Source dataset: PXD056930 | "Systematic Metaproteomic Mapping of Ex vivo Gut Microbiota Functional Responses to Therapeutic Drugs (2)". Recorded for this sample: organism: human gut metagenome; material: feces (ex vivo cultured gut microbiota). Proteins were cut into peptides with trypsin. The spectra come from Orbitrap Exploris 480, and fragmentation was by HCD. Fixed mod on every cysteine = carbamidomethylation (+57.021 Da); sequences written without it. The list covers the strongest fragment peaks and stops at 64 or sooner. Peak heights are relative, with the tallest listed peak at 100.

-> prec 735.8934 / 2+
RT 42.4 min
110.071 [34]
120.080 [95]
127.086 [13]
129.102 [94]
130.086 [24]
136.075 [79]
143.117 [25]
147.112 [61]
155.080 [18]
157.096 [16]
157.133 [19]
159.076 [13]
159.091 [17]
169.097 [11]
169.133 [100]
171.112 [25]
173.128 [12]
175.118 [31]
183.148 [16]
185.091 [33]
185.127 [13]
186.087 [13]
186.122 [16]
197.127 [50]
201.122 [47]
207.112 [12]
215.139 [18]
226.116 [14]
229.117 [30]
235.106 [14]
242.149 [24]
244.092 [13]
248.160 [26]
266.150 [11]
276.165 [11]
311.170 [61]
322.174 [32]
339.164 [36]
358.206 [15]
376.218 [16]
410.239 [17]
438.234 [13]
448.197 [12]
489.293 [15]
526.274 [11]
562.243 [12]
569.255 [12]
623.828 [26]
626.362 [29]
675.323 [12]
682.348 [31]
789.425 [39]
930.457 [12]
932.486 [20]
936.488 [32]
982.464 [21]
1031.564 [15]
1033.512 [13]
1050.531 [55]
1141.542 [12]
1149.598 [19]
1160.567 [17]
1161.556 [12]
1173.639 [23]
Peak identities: 147.112: y(1) +K | 248.160: y(2) +T | 376.218: y(3) +Q | 626.362: y(5) +HI | 789.425: y(6) +Y | 936.488: y(7) +F | 1050.531: y(8) +N | 1149.598: y(9) +V | 623.828: y(10)^2+ +P | 322.174: b(3) +(pyro)-QLP | 682.348: b(6) +VNF | 982.464: b(8) +YH | 129.102: y(1)-H2O | 130.086: y(1)-NH3 | 358.206: y(3)-H2O | 1033.512: y(8)-NH3 | 207.112: b(2)-H2O | 197.127: a(2) | 242.149: internal-IQ | 311.170: internal-PVN | 448.197: internal-FYH | 110.071: imm(H) | 120.080: imm(F) | 136.075: imm(Y)
Matches:
- (pyro)-QLPVNFYHIQTK - 99%
Elemental formula: C70H103N17O18
Calculated mass: 1469.7667 Da
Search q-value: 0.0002
Observed mass: 1469.772 Da
Order not shown by the fragments: Q1-L2